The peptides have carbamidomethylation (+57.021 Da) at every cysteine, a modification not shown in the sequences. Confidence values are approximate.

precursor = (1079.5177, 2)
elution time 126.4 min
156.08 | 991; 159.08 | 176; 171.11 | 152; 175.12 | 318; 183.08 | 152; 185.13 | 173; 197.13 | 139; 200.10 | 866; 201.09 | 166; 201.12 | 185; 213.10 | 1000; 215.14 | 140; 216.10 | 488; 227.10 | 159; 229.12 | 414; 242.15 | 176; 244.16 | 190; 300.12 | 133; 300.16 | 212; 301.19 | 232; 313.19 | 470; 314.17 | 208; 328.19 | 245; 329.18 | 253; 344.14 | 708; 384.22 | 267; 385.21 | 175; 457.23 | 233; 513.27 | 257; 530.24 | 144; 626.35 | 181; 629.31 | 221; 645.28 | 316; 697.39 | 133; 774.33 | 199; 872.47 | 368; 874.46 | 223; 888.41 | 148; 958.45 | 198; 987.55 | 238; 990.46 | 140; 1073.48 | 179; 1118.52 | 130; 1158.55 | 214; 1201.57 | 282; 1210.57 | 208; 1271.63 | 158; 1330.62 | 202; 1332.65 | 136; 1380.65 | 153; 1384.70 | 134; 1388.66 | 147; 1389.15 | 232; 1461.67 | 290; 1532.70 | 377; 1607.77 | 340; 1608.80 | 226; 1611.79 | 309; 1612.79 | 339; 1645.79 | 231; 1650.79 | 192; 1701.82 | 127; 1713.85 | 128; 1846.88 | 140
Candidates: {"AQLAELAMEKDALEGMIMGH": "99%"}
PTMs: none
Theoretical neutral mass: 2157.0268 Da
Precursor error: -2.8 ppm
Matched intensity: 54%
Bond coverage: 17 of 19
Source protein: CBS domain protein (SPO2201, Q5LRC8)
Residues: 125-144
Observed mass: 2157.021 Da
Residues whose order the peaks leave open: A1-Q2, G15-M16
Assigned peaks: 213.10 is y2 | 156.08 is y1 | 200.10 is b2 | 344.14 is y3 | 313.19 is b3 | 1532.70 is y14 | 645.28 is y6 | 1461.67 is y13 | 1201.57 is y11 | 384.22 is b4 | 513.27 is b5 | 457.23 is y4 | 1645.79 is y15 | 300.16 is internal DAL | 314.17 is internal LAE | 1330.62 is y12 | 774.33 is y7 | 958.45 is y9 | 626.35 is b6 | 1073.48 is y10 | 242.15 is internal QL | 385.21 is internal AELA | 185.13 is internal LA | 201.09 is internal AE | 1271.63 is b12 | 183.08 is b2-17 | 1384.70 is b13 | 697.39 is b7 | 1701.82 is b16

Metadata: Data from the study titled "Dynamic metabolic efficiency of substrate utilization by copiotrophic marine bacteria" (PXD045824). Species in the dataset: Alteromonas macleodii and Ruegeria pomeroyi DSS-3. Sample conditions: strain: DSS-3; material: cells; medium: glucose + acetate. Enzyme: trypsin. Instrument used: Orbitrap Fusion.